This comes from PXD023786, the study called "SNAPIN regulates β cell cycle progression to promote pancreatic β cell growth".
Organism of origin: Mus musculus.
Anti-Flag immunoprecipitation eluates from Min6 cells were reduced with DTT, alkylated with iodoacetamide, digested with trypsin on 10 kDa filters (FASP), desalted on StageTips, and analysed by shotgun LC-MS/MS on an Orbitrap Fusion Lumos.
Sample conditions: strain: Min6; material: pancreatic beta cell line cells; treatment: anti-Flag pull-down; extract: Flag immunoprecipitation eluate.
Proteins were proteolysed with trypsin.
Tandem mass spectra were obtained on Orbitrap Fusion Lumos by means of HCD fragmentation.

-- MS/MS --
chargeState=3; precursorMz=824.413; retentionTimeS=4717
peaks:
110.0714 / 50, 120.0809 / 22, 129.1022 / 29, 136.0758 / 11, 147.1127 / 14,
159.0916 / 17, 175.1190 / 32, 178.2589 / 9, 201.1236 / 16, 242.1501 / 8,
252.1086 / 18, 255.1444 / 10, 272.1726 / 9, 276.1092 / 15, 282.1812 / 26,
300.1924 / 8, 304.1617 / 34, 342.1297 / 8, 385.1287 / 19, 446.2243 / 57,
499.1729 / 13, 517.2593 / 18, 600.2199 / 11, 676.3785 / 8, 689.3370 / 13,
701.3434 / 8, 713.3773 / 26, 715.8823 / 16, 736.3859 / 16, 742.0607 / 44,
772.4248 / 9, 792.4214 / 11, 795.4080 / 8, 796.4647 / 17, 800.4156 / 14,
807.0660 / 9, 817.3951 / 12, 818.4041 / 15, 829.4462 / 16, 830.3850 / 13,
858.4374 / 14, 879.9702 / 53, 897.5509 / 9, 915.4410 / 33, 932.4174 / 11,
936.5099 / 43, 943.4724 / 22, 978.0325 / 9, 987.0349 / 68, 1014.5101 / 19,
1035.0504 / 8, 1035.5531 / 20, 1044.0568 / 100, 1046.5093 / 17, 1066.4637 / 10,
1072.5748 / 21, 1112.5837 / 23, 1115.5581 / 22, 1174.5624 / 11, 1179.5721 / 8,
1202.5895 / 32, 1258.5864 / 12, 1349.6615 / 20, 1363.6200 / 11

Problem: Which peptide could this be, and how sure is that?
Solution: SC[Carbamidomethyl]HNTLTNIAMRPGLEGYALPR
Confidence: 99%
Other contenders: none close

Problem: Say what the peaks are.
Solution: 110.0714 (imm(H)) | 136.0758 (imm(Y)) | 175.1190 (y1+) | 252.1086 (HN internal) | 255.1444 (y2-NH3+) | 272.1726 (y2+) | 282.1812 (ALP internal) | 385.1287 (b3+) | 499.1729 (b4+) | 600.2199 (b5+) | 676.3785 (y6+) | 715.8823 (y13++) | 742.0607 (y20+++) | 772.4248 (y14++) | 795.4080 (y21+++) | 818.4041 (precursor-H2O+++) | 829.4462 (y15++) | 879.9702 (y16++) | 936.5099 (y17++) | 978.0325 (y18-H2O++) | 987.0349 (y18++) | 1035.0504 (y19-H2O++) | 1035.5531 (y19-NH3++) | 1044.0568 (y19++) | 1072.5748 (y10+) | 1112.5837 (y20++)